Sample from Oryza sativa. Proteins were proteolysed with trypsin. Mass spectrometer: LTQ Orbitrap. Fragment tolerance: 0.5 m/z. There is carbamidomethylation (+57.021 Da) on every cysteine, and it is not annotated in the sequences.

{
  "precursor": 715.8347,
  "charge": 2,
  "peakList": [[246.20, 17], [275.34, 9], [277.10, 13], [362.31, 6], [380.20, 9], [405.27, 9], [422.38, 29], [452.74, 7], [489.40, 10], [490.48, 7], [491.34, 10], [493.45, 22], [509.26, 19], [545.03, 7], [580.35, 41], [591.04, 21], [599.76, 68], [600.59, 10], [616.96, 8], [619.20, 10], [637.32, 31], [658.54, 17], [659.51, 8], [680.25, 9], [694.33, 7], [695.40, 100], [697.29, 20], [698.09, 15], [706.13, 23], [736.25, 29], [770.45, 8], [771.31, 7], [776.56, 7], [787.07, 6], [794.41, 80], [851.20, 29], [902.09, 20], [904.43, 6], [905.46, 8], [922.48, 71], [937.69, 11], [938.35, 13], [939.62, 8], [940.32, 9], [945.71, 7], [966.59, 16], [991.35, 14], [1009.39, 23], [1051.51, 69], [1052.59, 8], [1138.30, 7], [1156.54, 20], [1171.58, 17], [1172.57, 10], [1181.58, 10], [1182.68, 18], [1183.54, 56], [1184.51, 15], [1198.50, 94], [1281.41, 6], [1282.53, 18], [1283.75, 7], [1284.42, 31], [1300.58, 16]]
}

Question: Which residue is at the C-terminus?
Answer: Lysine (K).

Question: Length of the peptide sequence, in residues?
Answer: Its length is 12 residues.

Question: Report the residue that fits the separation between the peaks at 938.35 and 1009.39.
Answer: Gap: 71.04 | Match: alanine (A) | Residue mass: 71.04

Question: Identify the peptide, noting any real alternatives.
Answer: TMFEQVDSAFQK
Conf.: confident, 99%

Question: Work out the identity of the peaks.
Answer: y6 at 695.40, y10 at 1198.50, y7 at 794.41, y8 at 922.48, y9 at 1051.51, y10^2 at 599.76, y5 at 580.35, b5 at 637.32, y3 at 422.38, b6 at 736.25, b9 at 1009.39, b10 at 1156.54, b4 at 509.26, b9-18 at 991.35, b8 at 938.35, y10-17 at 1181.58, b4-18 at 491.34, b5-18 at 619.20, y3-17 at 405.27, b3 at 380.20, y9 M+1 at 1052.59, y8-17 at 905.46, y7-18 at 776.56, y8-18^2 at 452.74, y8-18 at 904.43, b3-18 at 362.31

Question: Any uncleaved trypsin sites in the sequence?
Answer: Zero.

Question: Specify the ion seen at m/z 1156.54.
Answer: At m/z 1156.54 the ion is b10, which denotes the first 10 residues (TMFEQVDSAF), charge 1+.